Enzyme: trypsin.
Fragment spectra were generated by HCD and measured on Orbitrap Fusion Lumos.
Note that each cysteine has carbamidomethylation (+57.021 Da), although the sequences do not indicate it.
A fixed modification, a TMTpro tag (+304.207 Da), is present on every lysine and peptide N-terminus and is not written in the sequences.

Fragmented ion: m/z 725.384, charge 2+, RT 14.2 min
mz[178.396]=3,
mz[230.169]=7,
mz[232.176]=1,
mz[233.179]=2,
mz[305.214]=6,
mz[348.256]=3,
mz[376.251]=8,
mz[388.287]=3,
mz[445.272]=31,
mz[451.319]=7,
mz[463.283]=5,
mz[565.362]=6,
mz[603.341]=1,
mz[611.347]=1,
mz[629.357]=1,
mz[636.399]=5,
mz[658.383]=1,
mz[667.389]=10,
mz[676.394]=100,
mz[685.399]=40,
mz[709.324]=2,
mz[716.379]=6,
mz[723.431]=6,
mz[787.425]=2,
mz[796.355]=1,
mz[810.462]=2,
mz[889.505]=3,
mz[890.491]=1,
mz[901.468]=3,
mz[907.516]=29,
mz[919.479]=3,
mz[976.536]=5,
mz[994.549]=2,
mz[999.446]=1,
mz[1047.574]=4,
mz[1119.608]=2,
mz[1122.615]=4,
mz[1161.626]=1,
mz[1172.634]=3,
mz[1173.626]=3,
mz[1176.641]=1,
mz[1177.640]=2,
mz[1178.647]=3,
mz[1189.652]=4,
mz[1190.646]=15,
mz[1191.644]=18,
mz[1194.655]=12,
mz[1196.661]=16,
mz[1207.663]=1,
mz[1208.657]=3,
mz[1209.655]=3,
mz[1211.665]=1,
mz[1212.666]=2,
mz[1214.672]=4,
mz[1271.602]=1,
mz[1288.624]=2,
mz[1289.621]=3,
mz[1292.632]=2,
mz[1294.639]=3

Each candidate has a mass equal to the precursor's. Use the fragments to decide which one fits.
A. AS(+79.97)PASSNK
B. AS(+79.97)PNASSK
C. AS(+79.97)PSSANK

Chosen: C (AS(+79.97)PSSANK).

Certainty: 0.99
Assignments: 305.21 is cleaved tag, 348.26 is a1+, 376.25 is b1+, 445.27 is b2-H3PO4+, 451.32 is y1+, 565.36 is y2+, 629.36 is b4-H3PO4+, 636.40 is y3+, 676.39 is precursor-H3PO4++, 709.32 is b4-H2O+, 716.38 is precursor-H2O++, 723.43 is y4+, 787.43 is b6-H3PO4+, 796.36 is b5-H2O+, 810.46 is y5+, 889.51 is y6-H2O+, 890.49 is y6-NH3+, 901.47 is b7-H3PO4+, 907.52 is y6+, 976.54 is y7-H3PO4+, 999.45 is b7+